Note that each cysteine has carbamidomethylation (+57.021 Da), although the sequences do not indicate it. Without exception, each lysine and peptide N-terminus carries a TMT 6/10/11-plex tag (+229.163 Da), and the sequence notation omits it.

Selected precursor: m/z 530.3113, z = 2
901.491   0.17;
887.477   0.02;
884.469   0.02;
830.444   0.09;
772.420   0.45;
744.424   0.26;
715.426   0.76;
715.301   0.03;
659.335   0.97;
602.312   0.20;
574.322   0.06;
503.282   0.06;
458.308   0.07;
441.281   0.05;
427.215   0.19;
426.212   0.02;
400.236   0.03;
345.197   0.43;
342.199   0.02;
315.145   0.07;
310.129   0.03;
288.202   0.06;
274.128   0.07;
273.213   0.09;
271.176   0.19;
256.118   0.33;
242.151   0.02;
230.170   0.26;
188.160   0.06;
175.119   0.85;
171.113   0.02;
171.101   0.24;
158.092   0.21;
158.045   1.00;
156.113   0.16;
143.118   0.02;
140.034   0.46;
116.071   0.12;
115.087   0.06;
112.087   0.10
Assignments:
175.119,y1
288.202,y2
458.308,y4
715.426,y6
345.197,b1
602.312,b3
659.335,b4
772.420,b5
158.092,y1-NH3
271.176,y2-NH3
441.281,y4-NH3
503.282,a2
574.322,a3
744.424,a5
143.118,int. GL-CO
171.113,int. GL
242.151,int. AGL
315.145,int. WAG
112.087,Imm-R-NH3
230.170,intact tag
First choice: DWAGLLR - secure, 98%
Formula: C46[13C]4H79N12[15N]O12
Calculated monoisotopic mass: 1058.6076 Da
Matched intensity: 61%
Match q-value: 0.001
Protein match: Microtubule-associated serine/threonine-protein kinase 3 (MAST3, O60307)
Protein positions: 644-650
Taxon: Homo sapiens
Termini: one end was not made by the enzyme
Order not shown by the fragments: W2-A3

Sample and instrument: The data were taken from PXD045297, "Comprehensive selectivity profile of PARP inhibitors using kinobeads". The sample derives from Homo sapiens. Digestion of the proteins employed trypsin.